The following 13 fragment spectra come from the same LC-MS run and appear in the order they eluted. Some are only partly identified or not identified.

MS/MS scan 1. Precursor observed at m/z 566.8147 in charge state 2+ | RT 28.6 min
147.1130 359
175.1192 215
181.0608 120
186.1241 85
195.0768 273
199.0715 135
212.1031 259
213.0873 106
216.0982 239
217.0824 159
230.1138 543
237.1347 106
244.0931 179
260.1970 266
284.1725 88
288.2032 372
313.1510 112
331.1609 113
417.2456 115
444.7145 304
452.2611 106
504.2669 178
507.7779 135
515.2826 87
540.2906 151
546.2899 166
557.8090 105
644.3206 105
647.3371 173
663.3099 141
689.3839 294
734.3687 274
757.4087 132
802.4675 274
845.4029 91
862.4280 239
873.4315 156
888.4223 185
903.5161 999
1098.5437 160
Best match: TQTLK(+57.02)DELK
P(correct): 75%
Other candidates: none in contention
Fragment ions: 147.1130: y1, 212.1031: b2-H2O, 213.0873: b2-NH3, 230.1138: b2, 260.1970: y2, 313.1510: b3-H2O, 331.1609: b3, 452.2611: y7++, 504.2669: y4, 507.7779: y8-NH3++, 515.2826: TLK(+57.02)D internal, 557.8090: prec-H2O++, 689.3839: y5, 802.4675: y6, 873.4315: b7, 903.5161: y7

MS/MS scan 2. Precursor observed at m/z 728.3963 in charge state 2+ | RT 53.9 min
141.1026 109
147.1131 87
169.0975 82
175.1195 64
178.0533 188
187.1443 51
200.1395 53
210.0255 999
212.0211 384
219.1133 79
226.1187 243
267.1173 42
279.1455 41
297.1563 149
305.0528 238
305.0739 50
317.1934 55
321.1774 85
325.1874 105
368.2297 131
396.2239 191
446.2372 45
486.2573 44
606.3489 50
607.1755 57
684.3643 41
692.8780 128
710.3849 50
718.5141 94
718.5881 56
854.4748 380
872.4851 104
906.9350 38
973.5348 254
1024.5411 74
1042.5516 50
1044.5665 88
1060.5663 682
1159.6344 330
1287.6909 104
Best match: APQVSTP(+15.99)TLVEAAR
P(correct): 70%
Other candidates: none in contention
Fragment ions: 141.1026: a2, 169.0975: b2, 175.1195: y1, 226.1187: PQ internal, 279.1455: b3-H2O, 297.1563: b3, 317.1934: y3, 325.1874: PQV internal, 368.2297: a4, 396.2239: b4, 446.2372: y4, 684.3643: y13-NH3++, 692.8780: y13++, 854.4748: y8-H2O, 872.4851: y8, 973.5348: y9, 1042.5516: y10-H2O, 1060.5663: y10, 1159.6344: y11, 1287.6909: y12

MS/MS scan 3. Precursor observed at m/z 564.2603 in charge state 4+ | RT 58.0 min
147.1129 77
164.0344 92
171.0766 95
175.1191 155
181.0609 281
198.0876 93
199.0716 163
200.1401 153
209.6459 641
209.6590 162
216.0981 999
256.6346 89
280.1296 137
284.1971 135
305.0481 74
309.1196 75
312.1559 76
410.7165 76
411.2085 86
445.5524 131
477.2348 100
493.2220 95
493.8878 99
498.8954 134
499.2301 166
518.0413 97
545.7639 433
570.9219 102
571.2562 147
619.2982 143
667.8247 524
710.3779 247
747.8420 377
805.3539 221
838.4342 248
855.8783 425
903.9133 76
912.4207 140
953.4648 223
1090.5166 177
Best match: SQTNLTDC(+57.02)PFHDQPH(+57.02)LMR
P(correct): 50%
Other candidates: SQTNLTDC(+57.02)PFHDQPHLM(+57.02)R (20%)
The site of the modification is ambiguous.
Fragment ions for the first candidate: 175.1191: y1, 198.0876: b2-H2O, 199.0716: b2-NH3, 216.0981: b2, 411.2085: y6-NH3++, 445.5524: y10+++, 477.2348: y7++, 498.8954: y11+++, 499.2301: y11+++ M+1, 545.7639: y8++, 570.9219: y13+++, 571.2562: y13+++ M+1, 619.2982: y9++, 667.8247: y10++, 710.3779: y5, 747.8420: y11++, 805.3539: y12++, 838.4342: y6, 855.8783: y13++, 903.9133: y14-NH3++, 912.4207: y14++, 953.4648: y7, 1090.5166: y8

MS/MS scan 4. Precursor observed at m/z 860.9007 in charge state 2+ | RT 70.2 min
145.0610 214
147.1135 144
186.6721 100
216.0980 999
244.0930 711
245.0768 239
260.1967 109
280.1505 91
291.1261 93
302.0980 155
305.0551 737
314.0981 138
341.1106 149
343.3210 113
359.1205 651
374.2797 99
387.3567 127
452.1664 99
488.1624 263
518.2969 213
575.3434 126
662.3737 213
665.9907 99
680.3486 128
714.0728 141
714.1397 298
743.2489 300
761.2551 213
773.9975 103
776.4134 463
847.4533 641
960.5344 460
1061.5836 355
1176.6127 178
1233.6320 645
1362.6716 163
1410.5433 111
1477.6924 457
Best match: (+57.02)-DADEGDTLANSSDLLK
P(correct): 65%
Other candidates: D(+57.02)ADEGDTLANSSDLLK (10%)
The site of the modification is ambiguous.
Fragment ions for the first candidate: 145.0610: a1, 147.1135: y1, 216.0980: a2, 244.0930: b2, 245.0768: DE internal, 260.1967: y2, 302.0980: DEG internal, 341.1106: b3-H2O, 359.1205: b3, 488.1624: b4, 575.3434: y5, 662.3737: y6, 743.2489: b7-H2O, 761.2551: b7, 776.4134: y7, 847.4533: y8, 960.5344: y9, 1061.5836: y10, 1176.6127: y11, 1233.6320: y12, 1362.6716: y13, 1477.6924: y14

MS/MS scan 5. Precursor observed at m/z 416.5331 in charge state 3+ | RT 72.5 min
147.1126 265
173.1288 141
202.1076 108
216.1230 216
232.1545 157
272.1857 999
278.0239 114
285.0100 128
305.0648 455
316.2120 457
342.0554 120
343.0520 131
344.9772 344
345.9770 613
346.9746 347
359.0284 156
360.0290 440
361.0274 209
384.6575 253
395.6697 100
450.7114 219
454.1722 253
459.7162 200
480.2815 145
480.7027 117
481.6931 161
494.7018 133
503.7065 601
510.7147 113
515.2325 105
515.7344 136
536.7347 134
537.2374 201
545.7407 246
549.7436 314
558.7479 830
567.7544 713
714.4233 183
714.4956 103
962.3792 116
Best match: LSEALTDFSVK, carrying a calcium ion in place of two protons (+37.947 Da) at an undetermined site
P(correct): 25%
Other candidates: none in contention
Fragment ions: 147.1126: y1, 173.1288: a2, 450.7114: y8-H2O++, 459.7162: y8++, 480.2815: y4, 515.2325: y9-H2O++, 515.7344: y9-H2O++ M+1, 558.7479: y10-H2O++, 567.7544: y10++

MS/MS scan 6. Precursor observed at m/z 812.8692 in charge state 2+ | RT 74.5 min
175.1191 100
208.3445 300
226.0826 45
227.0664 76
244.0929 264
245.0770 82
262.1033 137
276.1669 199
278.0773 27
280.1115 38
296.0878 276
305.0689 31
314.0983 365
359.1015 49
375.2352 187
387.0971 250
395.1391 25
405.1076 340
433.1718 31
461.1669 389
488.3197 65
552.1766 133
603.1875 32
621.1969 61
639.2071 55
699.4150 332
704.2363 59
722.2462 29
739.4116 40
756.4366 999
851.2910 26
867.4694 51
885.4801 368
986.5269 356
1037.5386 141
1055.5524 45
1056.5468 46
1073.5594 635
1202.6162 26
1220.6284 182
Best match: (+27.99)-DTC(+57.02)FSTEGPNLVTR
P(correct): 80%
Other candidates: DT(+27.99)C(+57.02)FSTEGPNLVTR (5%)
The site of the modification is ambiguous.
Taxon: Mus musculus
Fragment ions for the first candidate: 175.1191: y1, 227.0664: b2-H2O, 245.0770: b2, 276.1669: y2, 375.2352: y3, 387.0971: b3-H2O, 395.1391: C(+57.02)FS internal, 405.1076: b3, 488.3197: y4, 552.1766: b4, 621.1969: b5-H2O, 639.2071: b5, 699.4150: y6, 722.2462: b6-H2O, 739.4116: y7-NH3, 756.4366: y7, 851.2910: b7-H2O, 867.4694: y8-H2O, 885.4801: y8, 986.5269: y9, 1055.5524: y10-H2O, 1056.5468: y10-H2O M+1, 1073.5594: y10, 1202.6162: y11-H2O, 1220.6284: y11

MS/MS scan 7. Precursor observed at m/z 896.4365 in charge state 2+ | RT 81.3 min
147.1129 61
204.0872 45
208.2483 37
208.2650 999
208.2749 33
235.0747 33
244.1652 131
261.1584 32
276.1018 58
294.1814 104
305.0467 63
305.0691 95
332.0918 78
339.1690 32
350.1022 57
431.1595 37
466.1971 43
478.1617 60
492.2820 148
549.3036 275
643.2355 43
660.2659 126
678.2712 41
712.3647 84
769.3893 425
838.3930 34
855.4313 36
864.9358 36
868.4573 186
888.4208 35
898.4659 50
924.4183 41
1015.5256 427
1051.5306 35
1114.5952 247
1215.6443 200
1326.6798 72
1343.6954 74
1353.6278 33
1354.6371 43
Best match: VN(+0.98)SM(+15.99)QTVFVGYGPTFK
P(correct): 95%
Other candidates: none in contention
Formula: C82H122N18O25S; Bonds covered: 11 of 15; Taxon: Mus musculus
Fragment ions: 147.1129: y1, 235.0747: SM(+15.99) internal, 276.1018: M(+15.99)Q internal, 294.1814: y2, 332.0918: N(+0.98)SM(+15.99)-H2O internal, 350.1022: N(+0.98)SM(+15.99) internal, 431.1595: b4-H2O, 478.1617: N(+0.98)SM(+15.99)Q internal, 492.2820: y4, 549.3036: y5, 660.2659: b6-H2O, 678.2712: b6, 712.3647: y6, 769.3893: y7, 838.3930: y15-NH3++, 868.4573: y8, 924.4183: b8, 1015.5256: y9, 1114.5952: y10, 1215.6443: y11, 1326.6798: y12-NH3, 1343.6954: y12

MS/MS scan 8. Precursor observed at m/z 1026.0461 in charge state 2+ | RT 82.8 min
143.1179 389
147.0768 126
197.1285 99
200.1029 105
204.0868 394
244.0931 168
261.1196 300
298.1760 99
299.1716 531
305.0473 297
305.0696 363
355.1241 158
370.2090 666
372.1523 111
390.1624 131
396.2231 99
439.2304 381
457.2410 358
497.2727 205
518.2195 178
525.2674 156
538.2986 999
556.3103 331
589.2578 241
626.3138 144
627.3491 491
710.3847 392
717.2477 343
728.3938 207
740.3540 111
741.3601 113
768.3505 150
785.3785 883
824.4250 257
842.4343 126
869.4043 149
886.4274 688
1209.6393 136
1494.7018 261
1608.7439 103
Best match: (+57.02)-IQASVATNPIITPVAQENQ
P(correct): 75%
Other candidates: none in contention
Fragment ions: 143.1179: a1, 147.0768: y1, 197.1285: PV internal, 200.1029: QA internal, 244.0931: y2-NH3, 261.1196: y2, 298.1760: TPV internal, 299.1716: b2, 370.2090: b3, 372.1523: y3-H2O, 390.1624: y3, 396.2231: PVAQ internal, 439.2304: b4-H2O, 457.2410: b4, 518.2195: y4, 525.2674: PVAQE internal, 538.2986: b5-H2O, 556.3103: b5, 589.2578: y5, 627.3491: b6, 710.3847: b7-H2O, 728.3938: b7, 768.3505: y7-NH3, 785.3785: y7, 824.4250: b8-H2O, 842.4343: b8, 869.4043: y8-NH3, 886.4274: y8, 1209.6393: y11

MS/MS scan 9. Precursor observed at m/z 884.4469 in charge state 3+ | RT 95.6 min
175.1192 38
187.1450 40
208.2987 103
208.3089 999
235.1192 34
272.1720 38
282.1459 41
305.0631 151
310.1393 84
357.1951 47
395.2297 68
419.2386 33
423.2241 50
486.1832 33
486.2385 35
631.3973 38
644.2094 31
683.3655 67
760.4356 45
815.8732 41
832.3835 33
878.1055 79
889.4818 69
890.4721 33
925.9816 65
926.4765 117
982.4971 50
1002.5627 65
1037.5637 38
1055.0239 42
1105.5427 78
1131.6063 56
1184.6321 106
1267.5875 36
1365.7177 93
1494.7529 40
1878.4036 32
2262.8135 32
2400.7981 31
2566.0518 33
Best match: EPTLTEEPMKEPHEIEEIVFPR as its M+1 isotope
P(correct): 99%
Other candidates: none in contention
Formula: C118H184N28O39S; Bonds covered: 13 of 21; Taxon: Mus musculus
Fragment ions: 175.1192: y1, 272.1720: y2, 310.1393: b3-H2O, 357.1951: PMK internal, 419.2386: y3, 423.2241: b4-H2O, 486.2385: EPMK internal, 631.3973: y5, 683.3655: y11++, 760.4356: y6, 815.8732: b14-H2O++, 878.1055: prec-H2O+++, 889.4818: y7, 925.9816: y15++, 926.4765: y15++ M+1, 1002.5627: y8, 1055.0239: y17++, 1105.5427: y18++, 1131.6063: y9, 1267.5875: b11-H2O, 1365.7177: y11, 1494.7529: y12

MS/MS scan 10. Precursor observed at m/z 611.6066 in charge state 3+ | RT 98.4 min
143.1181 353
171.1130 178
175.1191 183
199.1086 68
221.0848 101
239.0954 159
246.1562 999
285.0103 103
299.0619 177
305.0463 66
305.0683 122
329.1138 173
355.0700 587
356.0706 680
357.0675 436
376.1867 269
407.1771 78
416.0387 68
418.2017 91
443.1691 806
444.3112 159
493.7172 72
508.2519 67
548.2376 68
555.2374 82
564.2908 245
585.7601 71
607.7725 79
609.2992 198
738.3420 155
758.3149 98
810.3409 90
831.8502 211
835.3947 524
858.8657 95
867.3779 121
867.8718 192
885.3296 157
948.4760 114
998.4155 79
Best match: VAFGEDIDLPETFDAR plus a calcium ion in place of two protons (+37.947 Da), site not determined
P(correct): 90%
Other candidates: none in contention
Taxon: Mus musculus
Fragment ions: 143.1181: a2, 171.1130: b2, 175.1191: y1, 246.1562: y2, 418.2017: y7++, 508.2519: y4, 607.7725: y10++, 609.2992: y5, 738.3420: y6, 758.3149: y13++, 831.8502: y14++, 835.3947: y7, 858.8657: y15-NH3++, 867.3779: y15++, 867.8718: y15++ M+1, 885.3296: b8, 948.4760: y8, 998.4155: b9

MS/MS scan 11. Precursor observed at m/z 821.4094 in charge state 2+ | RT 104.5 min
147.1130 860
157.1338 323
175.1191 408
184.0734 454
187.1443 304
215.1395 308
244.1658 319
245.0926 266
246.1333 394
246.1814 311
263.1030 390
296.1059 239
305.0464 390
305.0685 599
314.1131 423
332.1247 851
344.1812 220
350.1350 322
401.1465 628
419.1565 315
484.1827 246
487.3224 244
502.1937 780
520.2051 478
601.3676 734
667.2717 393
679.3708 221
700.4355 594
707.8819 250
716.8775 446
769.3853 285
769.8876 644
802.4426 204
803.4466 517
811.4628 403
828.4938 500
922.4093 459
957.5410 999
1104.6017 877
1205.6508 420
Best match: (+27.99)-FSSSTFEQVNQLVK
P(correct): 75%
Other candidates: FS(+27.99)SSTFEQVNQLVK (15%)
The site of the modification is ambiguous.
Taxon: Mus musculus
Fragment ions for the first candidate: 147.1130: y1, 245.0926: b2-H2O, 246.1814: y2, 263.1030: b2, 332.1247: b3-H2O, 350.1350: b3, 419.1565: b4-H2O, 487.3224: y4, 520.2051: b5-H2O, 601.3676: y5, 667.2717: b6-H2O, 700.4355: y6, 811.4628: y7-NH3, 828.4938: y7, 957.5410: y8, 1104.6017: y9, 1205.6508: y10

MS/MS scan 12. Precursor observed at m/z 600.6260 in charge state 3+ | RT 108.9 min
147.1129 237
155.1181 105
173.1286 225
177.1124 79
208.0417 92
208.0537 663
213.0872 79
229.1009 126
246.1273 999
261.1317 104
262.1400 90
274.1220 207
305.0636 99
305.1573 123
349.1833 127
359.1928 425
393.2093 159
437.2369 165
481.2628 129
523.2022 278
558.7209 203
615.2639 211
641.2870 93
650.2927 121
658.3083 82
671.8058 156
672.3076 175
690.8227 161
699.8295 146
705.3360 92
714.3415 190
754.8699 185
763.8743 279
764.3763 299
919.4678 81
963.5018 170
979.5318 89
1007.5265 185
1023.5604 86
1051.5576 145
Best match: C(+57.02)LVGEFVSDALLVPDK with a calcium ion in place of two protons (+37.947 Da) (unlocalised)
P(correct): 40%
Other candidates: none in contention
Fragment ions: 147.1129: y1, 246.1273: a2, 262.1400: y2, 274.1220: b2, 359.1928: y3, 705.3360: y13-H2O++, 714.3415: y13++, 754.8699: y14-H2O++, 763.8743: y14++, 764.3763: y14++ M+1

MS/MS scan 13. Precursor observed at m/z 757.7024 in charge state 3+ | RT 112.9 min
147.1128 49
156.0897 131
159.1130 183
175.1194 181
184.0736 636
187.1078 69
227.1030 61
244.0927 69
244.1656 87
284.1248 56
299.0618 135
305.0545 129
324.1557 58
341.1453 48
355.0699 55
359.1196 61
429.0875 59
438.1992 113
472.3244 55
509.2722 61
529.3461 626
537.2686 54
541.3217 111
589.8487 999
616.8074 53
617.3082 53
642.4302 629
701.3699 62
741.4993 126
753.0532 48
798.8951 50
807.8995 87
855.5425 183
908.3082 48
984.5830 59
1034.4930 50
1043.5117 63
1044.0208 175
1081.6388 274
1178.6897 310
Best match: SVDQDLGPEVPPENVLGALLR plus an iron(III) ion in place of three protons (+52.911 Da), site not determined
P(correct): 90%
Other candidates: none in contention
Taxon: Mus musculus
Fragment ions: 159.1130: a2, 175.1194: y1, 187.1078: b2, 227.1030: PE internal, 244.0927: QD internal, 284.1248: GPE internal, 324.1557: PPE internal, 341.1453: PEN internal, 438.1992: PPEN internal, 472.3244: y4, 529.3461: y5, 537.2686: PPENV internal, 541.3217: y10++, 589.8487: y11++, 642.4302: y6, 741.4993: y7, 855.5425: y8, 984.5830: y9, 1081.6388: y10, 1178.6897: y11

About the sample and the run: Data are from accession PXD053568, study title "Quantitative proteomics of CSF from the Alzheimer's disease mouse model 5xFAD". Source organism: Mus musculus. The study tests how amyloid pathology in the 5xFAD Alzheimer's disease mouse model changes the cerebrospinal fluid proteome, using an improved CSF collection method. CSF from 7-month-old 5xFAD mice and wild-type littermates (n = 5 each) was analysed by label-free LC-MS/MS with both data-dependent and data-independent acquisition. 5 µL CSF digested with LysC/trypsin in ammonium bicarbonate with deoxycholate, reduced and alkylated, STAGE-tip C18 desalting; EASY-nLC 1000, 120 min gradient, Q Exactive HF, DDA and DIA; label-free quantification. Proteins were digested with trypsin. Mass spectrometer: Q Exactive HF. Fragmentation method: HCD.